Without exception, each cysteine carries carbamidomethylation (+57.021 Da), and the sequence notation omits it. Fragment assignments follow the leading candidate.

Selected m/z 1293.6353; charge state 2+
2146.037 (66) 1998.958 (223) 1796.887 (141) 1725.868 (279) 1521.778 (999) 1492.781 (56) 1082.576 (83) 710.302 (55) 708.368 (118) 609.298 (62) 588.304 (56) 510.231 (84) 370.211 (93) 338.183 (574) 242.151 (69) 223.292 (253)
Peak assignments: 242.15 b2, 338.18 y2, 370.21 b3, 510.23 y4, 588.30 b5, 609.30 y5, 708.37 y6, 1082.58 y9, 1521.78 y13, 1725.87 y15, 1796.89 y16, 1998.96 y18, 2146.04 y19
Suggested sequence: LQQAFSDAGFPENVFQVVVGDYR
Reliability: 0.99
Theoretical neutral mass: 2585.2551 Da
Precursor mass error: +0.4 ppm
From protein: Succinate-semialdehyde dehydrogenase (gabD, A0A060HQR8)
Position in protein: 168-190
Organism: Nitrososphaera viennensis
Stretches of unproven order: L1-Q2, S6-D7, G9-F10, P11-V14, F15-V17, G20-D21, Y22-R23

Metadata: Organism of origin: Nitrososphaera viennensis EN76. The study examines how the soil ammonia-oxidizing archaeon Nitrososphaera viennensis responds to copper limitation induced by the chelator TETA. Transcriptomics compared copper-limited and copper-replete cultures. Proteomics covered only two copper-limited cultures harvested on day 13, with no control proteomes. Conditions of this sample: strain: EN76; material: cells; treatment: copper limitation (TETA chelator); time: 13 days; extract: TRIzol protein extract. The digestion used trypsin. Measured on Q Exactive Plus. Fragment m/z values are singly charged equivalents where a charge could be assigned, and as recorded otherwise.